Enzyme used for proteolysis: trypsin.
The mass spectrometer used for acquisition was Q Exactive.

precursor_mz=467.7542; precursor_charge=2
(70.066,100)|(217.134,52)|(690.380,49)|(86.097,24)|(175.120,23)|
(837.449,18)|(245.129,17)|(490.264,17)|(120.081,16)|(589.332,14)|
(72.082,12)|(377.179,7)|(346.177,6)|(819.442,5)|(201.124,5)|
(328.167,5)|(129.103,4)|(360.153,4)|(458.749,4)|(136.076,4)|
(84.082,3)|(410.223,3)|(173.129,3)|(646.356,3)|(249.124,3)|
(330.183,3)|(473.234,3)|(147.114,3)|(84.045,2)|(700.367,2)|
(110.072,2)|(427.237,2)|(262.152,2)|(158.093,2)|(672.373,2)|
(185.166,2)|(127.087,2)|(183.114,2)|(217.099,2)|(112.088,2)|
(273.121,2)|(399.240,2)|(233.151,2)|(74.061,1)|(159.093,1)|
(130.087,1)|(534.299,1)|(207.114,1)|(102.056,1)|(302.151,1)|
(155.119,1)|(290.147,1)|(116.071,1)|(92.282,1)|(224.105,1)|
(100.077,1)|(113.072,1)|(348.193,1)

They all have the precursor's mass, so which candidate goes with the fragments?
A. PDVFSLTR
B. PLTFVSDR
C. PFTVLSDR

PFTVLSDR, listed as C. How many b and y ions match? 2 for A, 4 for B and 9 for C.

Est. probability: 99%
Fragment annotation: immonium P 70.066 | immonium V 72.082 | immonium T 74.061 | immonium L/I 86.097 | immonium R-NH3 112.088 | immonium F 120.081 | y1-NH3 158.093 | TV-CO internal 173.129 | y1 175.120 | TV-H2O internal 183.114 | TV internal 201.124 | a2 217.134 | b2 245.129 | FT internal 249.124 | y2-NH3 273.121 | y2 290.147 | b3-H2O 328.167 | FTV-H2O internal 330.183 | b3 346.177 | FTV internal 348.193 | y3-NH3 360.153 | y3 377.179 | y7-H2O++ 410.223 | b4-H2O 427.237 | precursor-H2O++ 458.749 | y4-NH3 473.234 | y4 490.264 | y5 589.332 | y6-H2O 672.373 | y6 690.380 | y7-H2O 819.442 | y7 837.449